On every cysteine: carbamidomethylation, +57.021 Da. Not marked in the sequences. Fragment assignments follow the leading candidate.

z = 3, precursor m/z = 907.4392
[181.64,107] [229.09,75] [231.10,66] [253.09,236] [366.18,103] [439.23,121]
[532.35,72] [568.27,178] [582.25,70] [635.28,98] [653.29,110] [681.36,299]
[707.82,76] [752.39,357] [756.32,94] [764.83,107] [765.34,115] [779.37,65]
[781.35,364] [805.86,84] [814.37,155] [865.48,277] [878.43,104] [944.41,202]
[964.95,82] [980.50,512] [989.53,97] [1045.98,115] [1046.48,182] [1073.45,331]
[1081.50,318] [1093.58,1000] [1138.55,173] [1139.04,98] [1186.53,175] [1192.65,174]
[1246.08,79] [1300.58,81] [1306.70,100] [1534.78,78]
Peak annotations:
439.23: y3
568.27: y4
681.36: y5
752.39: y6
865.48: y7
980.50: y8
1093.58: y9
1192.65: y10
1306.70: y11
1534.78: y13
253.09: b2
366.18: b3
582.25: b5
653.29: b6
781.35: b7
944.41: b8
1073.45: b9
1186.53: b10
1300.58: b11
707.82: b12++
764.83: b13++
814.37: b14++
635.28: b6-H2O
756.32: b13-NH3++
805.86: b14-NH3++
229.09: internal NN
231.10: internal ET
765.34: b13++ M+1
Peptide call: DHIDTAQYELNNNVLDLALETYR [0.99]
PTMs: none
Precursor error: -4.8 ppm
Matched intensity: 79%
Bonds covered: 18 of 22
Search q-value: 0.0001
Order taken from the database: D1-H2, D4-T5, T21-R23

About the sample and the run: Biological source: Saccharomyces cerevisiae. Sample details: strain: BY4741; material: isolated vacuoles; genotype: vps35 deletion; time: stationary phase. Cleavage enzyme: trypsin. Acquired on Orbitrap Eclipse with HCD.